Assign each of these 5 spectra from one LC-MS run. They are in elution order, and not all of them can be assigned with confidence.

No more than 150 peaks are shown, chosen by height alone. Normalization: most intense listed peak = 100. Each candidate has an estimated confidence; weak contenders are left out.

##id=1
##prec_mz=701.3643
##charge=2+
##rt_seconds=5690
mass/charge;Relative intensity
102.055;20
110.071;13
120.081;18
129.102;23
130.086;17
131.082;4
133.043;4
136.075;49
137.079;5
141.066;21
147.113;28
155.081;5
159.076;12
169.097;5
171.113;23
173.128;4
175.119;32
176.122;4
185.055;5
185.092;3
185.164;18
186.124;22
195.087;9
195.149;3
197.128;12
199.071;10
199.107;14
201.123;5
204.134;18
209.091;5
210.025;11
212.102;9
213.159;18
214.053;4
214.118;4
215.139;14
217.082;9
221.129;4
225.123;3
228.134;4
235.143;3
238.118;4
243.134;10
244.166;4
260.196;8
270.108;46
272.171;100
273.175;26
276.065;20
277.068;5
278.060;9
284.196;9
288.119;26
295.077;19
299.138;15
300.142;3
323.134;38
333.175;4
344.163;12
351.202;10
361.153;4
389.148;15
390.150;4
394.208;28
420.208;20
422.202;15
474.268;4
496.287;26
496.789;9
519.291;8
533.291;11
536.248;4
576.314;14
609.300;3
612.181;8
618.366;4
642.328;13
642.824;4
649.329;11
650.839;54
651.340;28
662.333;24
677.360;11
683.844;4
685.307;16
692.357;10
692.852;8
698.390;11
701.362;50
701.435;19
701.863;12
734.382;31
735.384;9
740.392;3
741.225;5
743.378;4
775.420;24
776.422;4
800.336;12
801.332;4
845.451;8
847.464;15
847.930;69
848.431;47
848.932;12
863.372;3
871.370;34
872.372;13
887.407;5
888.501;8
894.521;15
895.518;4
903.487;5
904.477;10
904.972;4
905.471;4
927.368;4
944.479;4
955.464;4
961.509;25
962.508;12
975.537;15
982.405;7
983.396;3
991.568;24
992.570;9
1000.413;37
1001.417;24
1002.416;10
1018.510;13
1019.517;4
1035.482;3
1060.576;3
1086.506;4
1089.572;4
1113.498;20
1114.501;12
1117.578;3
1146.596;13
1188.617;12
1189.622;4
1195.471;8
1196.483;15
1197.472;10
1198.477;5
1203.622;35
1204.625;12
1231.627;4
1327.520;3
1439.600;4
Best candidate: EPNVNLGTGPAFGK via the M+1 peak (prob. 0.99)
Fragment annotation: [(102.055, "a1"), (120.081, "imm. F"), (129.102, "y1-H2O"), (130.086, "y1-NH3"), (147.113, "y1"), (186.124, "y2-H2O"), (199.107, "a2"), (204.134, "y2"), (209.091, "b2-H2O"), (323.134, "b3-H2O"), (351.202, "y3"), (422.202, "b4-H2O"), (519.291, "y5"), (536.248, "b5-H2O"), (576.314, "y6"), (649.329, "b6-H2O"), (677.360, "y7"), (734.382, "y8"), (735.384, "y8 13C"), (847.464, "y9"), (944.479, "y10-NH3"), (961.509, "y10"), (962.508, "y10 13C"), (1060.576, "y11")]

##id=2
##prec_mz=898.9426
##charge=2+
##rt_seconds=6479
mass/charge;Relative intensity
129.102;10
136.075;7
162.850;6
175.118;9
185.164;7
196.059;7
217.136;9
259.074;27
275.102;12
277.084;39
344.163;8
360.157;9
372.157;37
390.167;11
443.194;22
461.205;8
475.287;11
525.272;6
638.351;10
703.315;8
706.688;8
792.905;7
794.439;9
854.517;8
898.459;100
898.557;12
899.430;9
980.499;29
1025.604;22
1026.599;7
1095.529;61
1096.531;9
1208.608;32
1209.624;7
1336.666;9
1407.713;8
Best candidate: EM[Oxidation]IAQIN[Deamidated]GEGVYSQLK (prob. 0.99)
Fragment annotation: [(129.102, "y1-H2O"), (136.075, "imm. Y"), (259.074, "b2-H2O"), (277.084, "b2"), (372.157, "b3-H2O"), (390.167, "b3"), (443.194, "b4-H2O"), (461.205, "b4"), (475.287, "y4"), (638.351, "y5"), (794.439, "y7"), (980.499, "y9"), (1095.529, "y10"), (1096.531, "y10 13C"), (1208.608, "y11"), (1336.666, "y12"), (1407.713, "y13")]

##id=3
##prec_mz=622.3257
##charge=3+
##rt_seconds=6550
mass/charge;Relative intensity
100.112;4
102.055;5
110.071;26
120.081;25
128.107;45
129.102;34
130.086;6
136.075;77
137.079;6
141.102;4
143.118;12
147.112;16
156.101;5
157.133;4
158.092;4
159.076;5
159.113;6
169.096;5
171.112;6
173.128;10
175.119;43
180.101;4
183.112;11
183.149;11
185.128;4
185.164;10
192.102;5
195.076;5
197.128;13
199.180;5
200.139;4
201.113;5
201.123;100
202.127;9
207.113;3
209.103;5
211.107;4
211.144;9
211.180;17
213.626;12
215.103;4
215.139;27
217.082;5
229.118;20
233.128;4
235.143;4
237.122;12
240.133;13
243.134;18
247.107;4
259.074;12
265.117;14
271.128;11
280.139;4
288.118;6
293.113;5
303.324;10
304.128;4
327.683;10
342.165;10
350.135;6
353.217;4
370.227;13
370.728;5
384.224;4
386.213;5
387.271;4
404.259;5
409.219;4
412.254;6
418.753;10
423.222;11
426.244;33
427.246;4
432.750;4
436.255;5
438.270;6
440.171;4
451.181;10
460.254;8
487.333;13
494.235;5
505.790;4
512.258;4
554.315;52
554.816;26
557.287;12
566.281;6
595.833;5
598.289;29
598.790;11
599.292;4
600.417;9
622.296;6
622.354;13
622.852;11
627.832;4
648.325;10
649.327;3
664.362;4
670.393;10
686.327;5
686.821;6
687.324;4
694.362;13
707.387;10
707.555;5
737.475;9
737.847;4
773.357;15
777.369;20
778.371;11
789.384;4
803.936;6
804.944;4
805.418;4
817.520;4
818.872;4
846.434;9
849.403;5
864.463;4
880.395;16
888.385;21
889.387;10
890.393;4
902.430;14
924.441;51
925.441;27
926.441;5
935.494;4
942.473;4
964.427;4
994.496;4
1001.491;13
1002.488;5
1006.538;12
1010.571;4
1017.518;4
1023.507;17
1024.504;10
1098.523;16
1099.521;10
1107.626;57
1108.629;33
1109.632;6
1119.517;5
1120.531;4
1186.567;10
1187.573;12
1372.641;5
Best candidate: PYKAPLPPIDSEMPPGR (prob. 0.99)
Fragment annotation: [(102.055, "imm. E"), (136.075, "imm. Y"), (137.079, "imm. Y 13C"), (158.092, "y1-NH3"), (175.119, "y1"), (213.626, "y4++"), (233.128, "a2"), (384.224, "b7++"), (409.219, "y4-NH3"), (423.222, "internal PPID"), (426.244, "y4"), (427.246, "y4 13C"), (432.750, "b8++"), (460.254, "b4"), (557.287, "y5"), (598.289, "y11++"), (598.790, "y11++ 13C"), (599.292, "y11++ 13C2"), (670.393, "b6"), (686.327, "y6"), (694.362, "y13-H2O++"), (773.357, "y7"), (888.385, "y8"), (889.387, "y8 13C"), (890.393, "y8 13C2"), (1098.523, "y10"), (1099.521, "y10 13C")]

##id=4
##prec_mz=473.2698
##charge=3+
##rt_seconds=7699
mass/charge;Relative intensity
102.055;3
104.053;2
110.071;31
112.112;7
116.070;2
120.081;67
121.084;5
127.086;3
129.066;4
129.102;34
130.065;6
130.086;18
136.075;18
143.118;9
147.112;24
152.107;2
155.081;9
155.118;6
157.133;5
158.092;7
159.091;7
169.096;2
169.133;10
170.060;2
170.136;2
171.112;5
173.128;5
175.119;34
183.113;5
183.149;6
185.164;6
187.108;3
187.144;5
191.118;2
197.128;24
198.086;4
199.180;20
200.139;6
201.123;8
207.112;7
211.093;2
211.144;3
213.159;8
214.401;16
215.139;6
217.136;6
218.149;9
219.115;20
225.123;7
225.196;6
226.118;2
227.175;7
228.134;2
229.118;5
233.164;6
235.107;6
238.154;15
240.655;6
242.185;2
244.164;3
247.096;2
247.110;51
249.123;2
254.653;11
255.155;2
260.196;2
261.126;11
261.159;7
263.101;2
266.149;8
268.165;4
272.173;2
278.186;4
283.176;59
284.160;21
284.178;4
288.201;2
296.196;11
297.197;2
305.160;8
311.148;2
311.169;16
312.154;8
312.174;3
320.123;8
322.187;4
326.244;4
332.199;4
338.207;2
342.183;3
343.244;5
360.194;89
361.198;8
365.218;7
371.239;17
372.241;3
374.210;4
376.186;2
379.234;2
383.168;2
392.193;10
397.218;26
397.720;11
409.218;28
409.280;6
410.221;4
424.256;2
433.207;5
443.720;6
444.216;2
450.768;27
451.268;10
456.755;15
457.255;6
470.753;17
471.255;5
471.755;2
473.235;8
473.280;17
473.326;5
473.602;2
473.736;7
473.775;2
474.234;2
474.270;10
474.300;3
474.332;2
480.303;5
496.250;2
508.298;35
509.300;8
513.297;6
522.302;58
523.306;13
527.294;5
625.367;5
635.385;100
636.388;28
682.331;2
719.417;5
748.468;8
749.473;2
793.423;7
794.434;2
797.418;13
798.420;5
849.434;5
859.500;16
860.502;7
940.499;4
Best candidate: unidentified

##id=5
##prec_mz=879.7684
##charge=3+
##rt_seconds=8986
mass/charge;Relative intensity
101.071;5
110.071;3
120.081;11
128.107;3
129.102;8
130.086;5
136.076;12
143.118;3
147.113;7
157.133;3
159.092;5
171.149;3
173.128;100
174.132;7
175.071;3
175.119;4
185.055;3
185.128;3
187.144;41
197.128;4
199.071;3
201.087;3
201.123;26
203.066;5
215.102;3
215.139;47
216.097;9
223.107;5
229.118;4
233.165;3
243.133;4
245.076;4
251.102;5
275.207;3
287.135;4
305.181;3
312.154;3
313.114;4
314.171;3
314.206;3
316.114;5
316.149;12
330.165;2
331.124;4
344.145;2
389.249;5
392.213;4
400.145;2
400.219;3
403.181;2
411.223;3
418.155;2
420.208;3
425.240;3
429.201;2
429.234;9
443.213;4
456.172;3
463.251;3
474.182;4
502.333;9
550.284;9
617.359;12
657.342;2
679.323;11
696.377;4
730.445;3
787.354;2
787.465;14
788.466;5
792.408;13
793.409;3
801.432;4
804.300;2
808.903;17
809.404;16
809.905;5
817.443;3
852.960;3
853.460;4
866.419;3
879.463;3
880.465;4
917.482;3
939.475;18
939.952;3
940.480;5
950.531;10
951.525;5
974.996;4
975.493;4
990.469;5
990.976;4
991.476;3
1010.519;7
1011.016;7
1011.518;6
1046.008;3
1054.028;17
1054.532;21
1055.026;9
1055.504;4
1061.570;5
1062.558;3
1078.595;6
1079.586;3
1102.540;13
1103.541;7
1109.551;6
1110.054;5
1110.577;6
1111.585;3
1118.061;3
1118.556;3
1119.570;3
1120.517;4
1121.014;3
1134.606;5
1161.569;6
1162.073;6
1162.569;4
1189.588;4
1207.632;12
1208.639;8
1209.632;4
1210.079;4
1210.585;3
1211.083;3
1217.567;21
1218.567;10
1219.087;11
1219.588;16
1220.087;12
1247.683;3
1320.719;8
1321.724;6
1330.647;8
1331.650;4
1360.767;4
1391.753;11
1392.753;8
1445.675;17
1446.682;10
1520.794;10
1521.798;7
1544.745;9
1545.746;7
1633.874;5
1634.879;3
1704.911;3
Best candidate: unassigned

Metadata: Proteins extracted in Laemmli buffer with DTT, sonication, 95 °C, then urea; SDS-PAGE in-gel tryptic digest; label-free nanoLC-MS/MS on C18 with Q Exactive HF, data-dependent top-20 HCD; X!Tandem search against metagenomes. Sample conditions: organism: microbial mat metagenome (Epsilon- and Gammaproteobacteria); material: filamentous microbial biofilm; setting: shallow-water marine gas vent, about 3 m depth; extract: total protein, Laemmli buffer and urea, in-gel trypsin digest; method: label-free nanoLC-MS/MS, C18, Q Exactive HF, data-dependent acquisition. Enzymatic digestion was performed using trypsin.